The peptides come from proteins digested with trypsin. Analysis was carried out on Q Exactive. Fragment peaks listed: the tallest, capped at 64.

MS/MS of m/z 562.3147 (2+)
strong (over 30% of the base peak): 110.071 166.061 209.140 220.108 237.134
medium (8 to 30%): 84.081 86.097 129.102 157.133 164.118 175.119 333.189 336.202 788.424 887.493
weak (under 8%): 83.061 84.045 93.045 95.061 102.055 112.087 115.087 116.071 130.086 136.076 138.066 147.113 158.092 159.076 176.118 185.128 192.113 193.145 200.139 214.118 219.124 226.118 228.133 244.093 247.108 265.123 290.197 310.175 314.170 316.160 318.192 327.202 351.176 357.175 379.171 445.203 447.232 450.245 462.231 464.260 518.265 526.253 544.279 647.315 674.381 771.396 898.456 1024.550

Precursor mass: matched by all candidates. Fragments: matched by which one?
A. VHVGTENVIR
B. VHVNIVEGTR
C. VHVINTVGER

Candidate B.

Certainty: 99%
Fragment ions:
m/z 175.119: y1
m/z 333.189: y3
m/z 462.231: y4
m/z 674.381: y6
m/z 788.424: y7
m/z 887.493: y8
m/z 1024.550: y9
m/z 237.134: b2
m/z 336.202: b3
m/z 450.245: b4
m/z 158.092: y1-NH3
m/z 316.160: y3-NH3
m/z 445.203: y4-NH3
m/z 771.396: y7-NH3
m/z 219.124: b2-H2O
m/z 318.192: b3-H2O
m/z 209.140: a2
m/z 159.076: internal GT
m/z 200.139: internal NI-CO
m/z 214.118: internal VN
m/z 228.133: internal NI
m/z 327.202: internal VNI
m/z 351.176: internal HVN
m/z 464.260: internal HVNI
m/z 84.045: immonium E-H2O
m/z 86.097: immonium L/I
m/z 102.055: immonium E
m/z 110.071: immonium H
m/z 112.087: immonium R-NH3